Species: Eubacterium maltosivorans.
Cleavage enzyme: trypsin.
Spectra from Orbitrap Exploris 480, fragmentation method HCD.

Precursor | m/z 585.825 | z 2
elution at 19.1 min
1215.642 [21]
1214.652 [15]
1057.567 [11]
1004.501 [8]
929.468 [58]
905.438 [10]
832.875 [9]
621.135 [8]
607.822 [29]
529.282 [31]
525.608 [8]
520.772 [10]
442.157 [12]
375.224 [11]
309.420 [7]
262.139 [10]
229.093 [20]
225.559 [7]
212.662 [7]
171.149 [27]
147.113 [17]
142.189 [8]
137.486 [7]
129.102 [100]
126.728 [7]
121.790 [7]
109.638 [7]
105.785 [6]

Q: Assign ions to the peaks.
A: 147.113 is y1 +K, 262.139 is y2 +D, 375.224 is y3 +L, 929.468 is y7, 1057.567 is y8 +K, 529.282 is y8^2, 129.102 is y1-H2O, 520.772 is y8-NH3^2

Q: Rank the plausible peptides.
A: LKDYYILDK [very strong, 99%]